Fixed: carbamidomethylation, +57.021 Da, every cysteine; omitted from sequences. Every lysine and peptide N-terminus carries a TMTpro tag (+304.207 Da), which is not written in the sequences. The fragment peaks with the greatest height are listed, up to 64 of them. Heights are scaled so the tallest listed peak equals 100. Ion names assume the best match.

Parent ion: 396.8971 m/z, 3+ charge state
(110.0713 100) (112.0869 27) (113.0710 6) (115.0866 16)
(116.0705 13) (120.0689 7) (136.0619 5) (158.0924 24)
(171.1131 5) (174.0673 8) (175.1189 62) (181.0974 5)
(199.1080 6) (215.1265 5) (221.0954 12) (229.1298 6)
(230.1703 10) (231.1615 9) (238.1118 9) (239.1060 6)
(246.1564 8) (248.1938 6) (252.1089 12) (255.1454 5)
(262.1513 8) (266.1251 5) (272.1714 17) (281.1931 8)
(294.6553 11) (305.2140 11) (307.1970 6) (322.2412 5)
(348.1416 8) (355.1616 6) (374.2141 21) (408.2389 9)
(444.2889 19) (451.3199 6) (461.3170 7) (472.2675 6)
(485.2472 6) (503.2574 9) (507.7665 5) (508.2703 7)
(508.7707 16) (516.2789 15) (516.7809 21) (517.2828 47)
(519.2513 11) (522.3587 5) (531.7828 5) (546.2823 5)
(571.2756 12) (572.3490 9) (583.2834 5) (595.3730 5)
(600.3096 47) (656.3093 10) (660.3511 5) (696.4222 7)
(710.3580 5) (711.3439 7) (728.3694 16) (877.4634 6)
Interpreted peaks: 175.1189 = y(1) +R | 246.1564 = y(2) +A | 374.2141 = y(3) +Q | 503.2574 = y(4) +E | 600.3096 = y(5) +P | 728.3694 = y(6) +Q | 461.3170 = b(1) +R | 231.1615 = b(1)^2 | 408.2389 = b(4)^2 +QPE | 472.2675 = b(5)^2 +Q | 158.0924 = y(1)-NH3 | 229.1298 = y(2)-NH3 | 485.2472 = y(4)-H2O | 583.2834 = y(5)-NH3 | 710.3580 = y(6)-H2O | 711.3439 = y(6)-NH3 | 572.3490 = b(2)-NH3 | 355.1616 = int. QPE | 112.0869 = Imm-R-NH3 | 305.2140 = whole tag
Top candidate: RQPEQAR [0.99]
Chemical formula: C43[13C]7H86N16[15N]2O15
Share of listed intensity explained: 37%
Bonds covered: 6 of 6
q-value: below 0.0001
Measured neutral mass: 1187.669 Da
Residues whose order the peaks leave open: none

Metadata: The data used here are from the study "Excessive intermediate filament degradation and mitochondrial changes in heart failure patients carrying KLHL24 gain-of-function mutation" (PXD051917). The sample was sourced from Homo sapiens. Protease: trypsin. Instrument and fragmentation method: Orbitrap Exploris 480, HCD.